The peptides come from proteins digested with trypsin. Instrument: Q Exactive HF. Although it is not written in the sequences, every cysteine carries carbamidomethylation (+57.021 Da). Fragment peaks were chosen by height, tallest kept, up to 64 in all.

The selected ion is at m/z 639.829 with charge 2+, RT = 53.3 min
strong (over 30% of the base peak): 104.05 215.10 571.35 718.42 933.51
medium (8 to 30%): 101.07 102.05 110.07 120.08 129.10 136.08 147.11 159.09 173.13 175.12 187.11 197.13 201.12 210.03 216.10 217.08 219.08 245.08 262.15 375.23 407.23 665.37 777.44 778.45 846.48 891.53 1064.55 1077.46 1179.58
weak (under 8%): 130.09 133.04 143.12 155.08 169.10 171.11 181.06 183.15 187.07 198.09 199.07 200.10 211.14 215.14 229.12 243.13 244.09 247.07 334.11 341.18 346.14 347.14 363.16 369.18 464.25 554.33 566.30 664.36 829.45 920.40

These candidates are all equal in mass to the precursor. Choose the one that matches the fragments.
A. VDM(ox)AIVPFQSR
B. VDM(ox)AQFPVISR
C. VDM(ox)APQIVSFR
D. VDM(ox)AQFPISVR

Option B, VDM(ox)AQFPVISR. b and y ions matched in the spectrum: 6 for A, 9 for B, 5 for C and 7 for D.

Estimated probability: 0.99
Marked peaks:
101.07 imm. Q
104.05 imm. M
120.08 imm. F
173.13 int(IS-CO)
175.12 y1+
187.11 a2+
197.13 int(PV)
200.10 int(AQ)
201.12 int(IS)
215.10 b2+
219.08 int(M(ox)A)
262.15 y2+
334.11 int(DM(ox)A)
347.14 int(M(ox)AQ)
369.18 b4-CH4SO+
375.23 y3+
554.33 y5-NH3+
571.35 y5+
718.42 y6+
829.45 y7-NH3+
846.48 y7+
1064.55 y9+
1179.58 y10+